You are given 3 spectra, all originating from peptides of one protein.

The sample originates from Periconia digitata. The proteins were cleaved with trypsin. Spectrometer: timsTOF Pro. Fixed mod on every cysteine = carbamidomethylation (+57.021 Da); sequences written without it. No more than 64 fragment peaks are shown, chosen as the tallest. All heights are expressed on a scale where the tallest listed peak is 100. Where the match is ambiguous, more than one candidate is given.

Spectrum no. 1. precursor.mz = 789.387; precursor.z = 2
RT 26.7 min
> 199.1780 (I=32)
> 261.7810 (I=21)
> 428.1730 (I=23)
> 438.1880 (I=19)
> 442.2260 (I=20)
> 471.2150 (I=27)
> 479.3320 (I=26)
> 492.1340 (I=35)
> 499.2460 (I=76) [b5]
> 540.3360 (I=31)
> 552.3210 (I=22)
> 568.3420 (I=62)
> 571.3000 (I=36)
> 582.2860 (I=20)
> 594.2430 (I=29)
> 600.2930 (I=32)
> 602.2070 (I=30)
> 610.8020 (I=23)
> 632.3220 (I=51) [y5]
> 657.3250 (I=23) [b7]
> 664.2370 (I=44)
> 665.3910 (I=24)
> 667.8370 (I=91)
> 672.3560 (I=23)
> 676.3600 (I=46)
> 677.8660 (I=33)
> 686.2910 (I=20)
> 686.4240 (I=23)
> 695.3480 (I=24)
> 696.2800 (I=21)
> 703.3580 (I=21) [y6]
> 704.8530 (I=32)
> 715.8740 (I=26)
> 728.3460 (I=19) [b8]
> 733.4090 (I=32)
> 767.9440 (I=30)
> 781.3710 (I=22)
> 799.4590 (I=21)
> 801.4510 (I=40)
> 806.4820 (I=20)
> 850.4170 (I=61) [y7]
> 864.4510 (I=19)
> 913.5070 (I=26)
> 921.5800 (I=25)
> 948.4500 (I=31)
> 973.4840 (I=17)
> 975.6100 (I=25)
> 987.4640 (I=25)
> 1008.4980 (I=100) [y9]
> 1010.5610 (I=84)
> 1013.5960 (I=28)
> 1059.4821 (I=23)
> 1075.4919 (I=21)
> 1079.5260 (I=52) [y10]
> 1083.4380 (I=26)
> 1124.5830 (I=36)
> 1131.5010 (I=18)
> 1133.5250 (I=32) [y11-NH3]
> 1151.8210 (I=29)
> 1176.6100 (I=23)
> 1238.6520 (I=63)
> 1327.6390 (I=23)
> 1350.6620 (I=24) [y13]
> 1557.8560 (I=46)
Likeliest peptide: VQEAAASAFANLEEK
Match confidence: 0.99

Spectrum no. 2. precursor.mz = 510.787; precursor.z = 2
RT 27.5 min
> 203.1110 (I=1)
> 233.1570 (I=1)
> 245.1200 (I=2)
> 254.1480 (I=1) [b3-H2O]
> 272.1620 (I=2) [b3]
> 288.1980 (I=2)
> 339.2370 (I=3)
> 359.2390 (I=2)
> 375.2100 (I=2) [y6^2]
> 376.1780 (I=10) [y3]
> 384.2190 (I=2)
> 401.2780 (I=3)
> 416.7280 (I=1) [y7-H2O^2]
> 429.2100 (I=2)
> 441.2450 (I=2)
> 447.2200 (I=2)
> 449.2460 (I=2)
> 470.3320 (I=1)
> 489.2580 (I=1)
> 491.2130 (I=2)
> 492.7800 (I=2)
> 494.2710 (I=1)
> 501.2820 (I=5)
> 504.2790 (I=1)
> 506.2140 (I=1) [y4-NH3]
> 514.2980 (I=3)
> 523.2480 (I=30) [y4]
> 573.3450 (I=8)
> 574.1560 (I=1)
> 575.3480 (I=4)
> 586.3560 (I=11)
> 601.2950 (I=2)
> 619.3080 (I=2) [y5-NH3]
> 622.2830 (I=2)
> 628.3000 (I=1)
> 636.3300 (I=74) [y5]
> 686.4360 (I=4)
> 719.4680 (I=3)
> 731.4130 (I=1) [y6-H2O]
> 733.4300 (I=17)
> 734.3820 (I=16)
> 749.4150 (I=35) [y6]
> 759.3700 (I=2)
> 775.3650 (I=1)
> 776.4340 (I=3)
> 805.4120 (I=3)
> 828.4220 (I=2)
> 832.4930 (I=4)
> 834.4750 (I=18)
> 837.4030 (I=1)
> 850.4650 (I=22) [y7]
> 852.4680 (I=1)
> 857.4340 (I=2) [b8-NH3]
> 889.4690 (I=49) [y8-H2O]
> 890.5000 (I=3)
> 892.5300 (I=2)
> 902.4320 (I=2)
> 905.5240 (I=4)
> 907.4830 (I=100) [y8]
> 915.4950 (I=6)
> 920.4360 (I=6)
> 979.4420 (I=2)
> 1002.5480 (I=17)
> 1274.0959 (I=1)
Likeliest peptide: IGTILFNDK
Match confidence: 0.99

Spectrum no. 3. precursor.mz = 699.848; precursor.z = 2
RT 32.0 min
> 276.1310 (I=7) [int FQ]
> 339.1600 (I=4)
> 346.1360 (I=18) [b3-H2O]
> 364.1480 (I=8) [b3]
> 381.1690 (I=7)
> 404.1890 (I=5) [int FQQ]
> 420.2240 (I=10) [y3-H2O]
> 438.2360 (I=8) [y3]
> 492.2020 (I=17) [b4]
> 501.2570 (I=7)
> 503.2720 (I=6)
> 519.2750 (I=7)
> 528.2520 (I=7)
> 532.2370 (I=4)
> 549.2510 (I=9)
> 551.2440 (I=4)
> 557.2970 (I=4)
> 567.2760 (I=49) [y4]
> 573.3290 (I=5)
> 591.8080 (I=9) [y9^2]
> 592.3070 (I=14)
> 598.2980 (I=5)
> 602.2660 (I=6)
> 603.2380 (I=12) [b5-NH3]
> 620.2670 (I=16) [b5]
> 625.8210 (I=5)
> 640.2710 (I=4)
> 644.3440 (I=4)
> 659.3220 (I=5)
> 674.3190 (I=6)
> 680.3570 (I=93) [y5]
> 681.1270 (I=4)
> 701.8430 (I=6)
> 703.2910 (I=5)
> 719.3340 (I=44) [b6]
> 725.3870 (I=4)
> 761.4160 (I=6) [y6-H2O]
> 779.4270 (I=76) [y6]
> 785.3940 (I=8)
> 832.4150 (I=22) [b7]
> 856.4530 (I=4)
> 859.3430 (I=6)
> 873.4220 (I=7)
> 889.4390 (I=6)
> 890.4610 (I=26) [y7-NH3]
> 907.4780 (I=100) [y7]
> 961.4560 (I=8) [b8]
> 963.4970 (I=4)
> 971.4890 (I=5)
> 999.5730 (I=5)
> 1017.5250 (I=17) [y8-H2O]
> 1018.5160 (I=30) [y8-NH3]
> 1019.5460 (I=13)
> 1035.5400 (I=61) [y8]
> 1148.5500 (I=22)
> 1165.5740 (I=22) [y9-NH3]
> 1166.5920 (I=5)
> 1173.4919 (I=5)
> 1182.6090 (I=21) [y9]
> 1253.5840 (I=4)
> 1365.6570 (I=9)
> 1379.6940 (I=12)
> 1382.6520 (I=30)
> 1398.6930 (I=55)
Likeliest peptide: DTFQQVIEQYK
Match confidence: 0.99

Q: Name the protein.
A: Importin N-terminal domain-containing protein (PDIGIT_LOCUS9445, A0A9W4XLG8).

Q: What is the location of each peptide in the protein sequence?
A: VQEAAASAFANLEEK (532-546), IGTILFNDK (800-808), DTFQQVIEQYK (905-915).

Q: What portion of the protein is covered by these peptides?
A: The protein has 940 residues and they cover 35 of them (4%).